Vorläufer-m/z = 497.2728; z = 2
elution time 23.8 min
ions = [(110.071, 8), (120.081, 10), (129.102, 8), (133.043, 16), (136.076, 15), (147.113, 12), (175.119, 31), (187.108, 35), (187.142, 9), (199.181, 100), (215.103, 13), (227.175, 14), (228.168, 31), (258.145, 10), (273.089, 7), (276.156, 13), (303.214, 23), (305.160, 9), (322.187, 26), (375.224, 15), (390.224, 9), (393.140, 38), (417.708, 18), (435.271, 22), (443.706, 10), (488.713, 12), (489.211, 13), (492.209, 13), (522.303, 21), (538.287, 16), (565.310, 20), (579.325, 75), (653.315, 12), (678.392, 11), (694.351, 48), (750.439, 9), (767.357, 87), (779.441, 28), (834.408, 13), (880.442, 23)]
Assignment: DVTIFDKR, 0.99
Formula: C44H72N12O14; Calculated mass: 992.5291 Da; Error: +2.0 ppm; Share of listed intensity explained: 20%; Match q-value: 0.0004; Taxon: Equus caballus; Measured neutral mass: 992.531 Da
What each peak is:
120.081 → imm F
175.119 → y1
187.108 → a2
215.103 → b2
303.214 → y2
390.224 → y6++
565.310 → y4
678.392 → y5
779.441 → y6

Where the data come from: The analysed material came from Equus caballus. Paired proteomic comparison of seminal plasma and spermatozoa fractions obtained from the same ejaculates of adult stallions. The aim is to compare abundance-based functional specialization between the two semen compartments. Experimental condition: material: seminal plasma. Proteins were proteolysed with trypsin. Which instrument and fragmentation? Q Exactive HF and HCD.